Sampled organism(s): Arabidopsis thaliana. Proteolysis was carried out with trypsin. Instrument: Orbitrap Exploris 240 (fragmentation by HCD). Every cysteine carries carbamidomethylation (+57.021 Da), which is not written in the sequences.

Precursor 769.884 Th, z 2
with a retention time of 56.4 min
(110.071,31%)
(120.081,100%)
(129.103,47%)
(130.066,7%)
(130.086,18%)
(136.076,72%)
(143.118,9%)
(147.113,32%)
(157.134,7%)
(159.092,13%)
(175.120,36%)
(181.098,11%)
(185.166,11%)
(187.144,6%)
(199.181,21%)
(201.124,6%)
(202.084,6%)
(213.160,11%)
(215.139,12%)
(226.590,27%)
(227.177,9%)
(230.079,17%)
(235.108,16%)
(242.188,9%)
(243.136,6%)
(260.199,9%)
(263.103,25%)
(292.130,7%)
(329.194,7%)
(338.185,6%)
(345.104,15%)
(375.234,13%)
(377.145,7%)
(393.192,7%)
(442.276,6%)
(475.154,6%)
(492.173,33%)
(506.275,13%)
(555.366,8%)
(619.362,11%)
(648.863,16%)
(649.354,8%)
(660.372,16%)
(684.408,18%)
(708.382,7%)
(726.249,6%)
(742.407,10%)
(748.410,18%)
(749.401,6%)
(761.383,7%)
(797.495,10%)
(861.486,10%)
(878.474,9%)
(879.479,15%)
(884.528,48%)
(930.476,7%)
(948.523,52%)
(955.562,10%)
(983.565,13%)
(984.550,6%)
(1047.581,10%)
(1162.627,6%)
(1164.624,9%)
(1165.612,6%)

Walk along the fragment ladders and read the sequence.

The neutral mass is 1537.753 Da for the 2+ precursor at m/z 769.884.

y-ion series, C-terminus onward, starting at 19.018 (water plus a proton):
y1 175.120: +156.102 = R
y3 393.192: +218.072 = tentatively A + M(+15.99), or M + S, order unknown
y4 506.275: +113.083 = L/I
y5 619.362: +113.087 = L/I
y6 748.410: +129.048 = E
y7 861.486: +113.076 = L/I
y8 948.523: +87.037 = S
y9 1047.581: +99.058 = V
y10 1162.627: +115.046 = D
Delta (MH+ - last y): 376.13 = a gap that this step does not resolve

The b series is read from the N-terminus and starts from a proton (1.007):
b2 263.103: +262.096 = tentatively D + F, or M + M, order unknown
b3 377.145: +114.042 = N
b4 492.173: +115.028 = D

Sequence with mass gaps: [262.096]NDVSLELL[218.072]R. I and L are not distinguished.

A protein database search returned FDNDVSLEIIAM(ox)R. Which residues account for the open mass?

The gap of 262.096 is FD, calculated 262.095.
The gap of 218.072 is AM(ox), calculated 218.073.
Its calculated mass is 1537.745 Da, and the precursor gives 1537.753.

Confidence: very strong, 99%
Ions assigned:
  175.120 y1+
  393.192 y3+
  506.275 y4+
  619.362 y5+
  748.410 y6+
  861.486 y7+
  948.523 y8+
  1047.581 y9+
  1162.627 y10+
  263.103 b2+
  377.145 b3+
  492.173 b4+
  329.194 y3-CH4SO+
  442.276 y4-CH4SO+
  555.366 y5-CH4SO+
  684.408 y6-CH4SO+
  797.495 y7-CH4SO+
  884.528 y8-CH4SO+
  475.154 b4-NH3+
  235.108 a2+
  345.104 internal DND
  120.081 imm F